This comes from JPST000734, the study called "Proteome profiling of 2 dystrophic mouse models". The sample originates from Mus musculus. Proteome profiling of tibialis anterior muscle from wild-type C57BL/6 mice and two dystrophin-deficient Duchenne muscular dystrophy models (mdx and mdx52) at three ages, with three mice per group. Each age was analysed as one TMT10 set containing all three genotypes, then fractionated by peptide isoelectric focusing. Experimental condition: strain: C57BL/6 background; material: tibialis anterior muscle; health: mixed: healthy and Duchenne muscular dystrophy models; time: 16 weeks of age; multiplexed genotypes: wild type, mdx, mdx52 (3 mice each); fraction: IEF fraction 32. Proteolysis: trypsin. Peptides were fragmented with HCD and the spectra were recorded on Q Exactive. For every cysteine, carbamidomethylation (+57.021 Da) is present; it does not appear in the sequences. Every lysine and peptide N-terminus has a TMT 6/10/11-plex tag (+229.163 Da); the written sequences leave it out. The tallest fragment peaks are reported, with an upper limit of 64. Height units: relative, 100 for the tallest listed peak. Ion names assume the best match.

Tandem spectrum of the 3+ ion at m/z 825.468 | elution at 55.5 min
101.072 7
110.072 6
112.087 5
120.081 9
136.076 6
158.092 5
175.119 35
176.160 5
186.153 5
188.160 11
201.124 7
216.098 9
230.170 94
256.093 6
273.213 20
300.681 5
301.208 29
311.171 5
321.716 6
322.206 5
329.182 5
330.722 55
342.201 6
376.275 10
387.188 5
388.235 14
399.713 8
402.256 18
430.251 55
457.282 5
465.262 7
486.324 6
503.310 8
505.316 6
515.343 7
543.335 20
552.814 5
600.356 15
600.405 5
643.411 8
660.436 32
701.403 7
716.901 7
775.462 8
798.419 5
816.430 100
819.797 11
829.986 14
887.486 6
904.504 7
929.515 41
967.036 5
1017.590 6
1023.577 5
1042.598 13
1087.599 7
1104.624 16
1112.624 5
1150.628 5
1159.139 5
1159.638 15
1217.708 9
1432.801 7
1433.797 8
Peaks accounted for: 175.119 -> y1 | 660.436 -> y3 | 330.722 -> y3(2+) | 775.462 -> y4 | 388.235 -> y4(2+) | 904.504 -> y5 | 1017.590 -> y6 | 1104.624 -> y7 | 552.814 -> y7(2+) | 1217.708 -> y8 | 1432.801 -> y10 | 716.901 -> y10(2+) | 829.986 -> y12(2+) | 1087.599 -> y17(2+) | 301.208 -> b1 | 430.251 -> b2 | 543.335 -> b3 | 600.356 -> b4 | 701.403 -> b5 | 816.430 -> b6 | 929.515 -> b7 | 1042.598 -> b8 | 158.092 -> y1-17 | 643.411 -> y3-17 | 322.206 -> y3-17(2+) | 798.419 -> b6-18 | 273.213 -> a1 | 402.256 -> a2 | 515.343 -> a3 | 819.797 -> p-17(3+) | 201.124 -> int. LS | 216.098 -> int. SQ | 311.171 -> int. LSQ-18 | 329.182 -> int. LSQ | 342.201 -> int. DLL | 387.188 -> int. LGTD | 486.324 -> int. QK | 101.072 -> Q immonium | 112.087 -> R-17 immonium | 230.170 -> cleaved tag | 1433.797 -> y10 iso1
Shortlist: {"AELGTDLLSQLSLEDQKR": "99%"}
Mods: only the fixed ones; Calculated monoisotopic mass: 2473.3794 Da; Share of listed intensity explained: 83%; Bond coverage: 15 of 17; Protein: Structural maintenance of chromosomes protein 3 (Smc3, Q9CW03); Position in protein: 779-796; Species: Mus musculus; Neutral mass: 2473.382 Da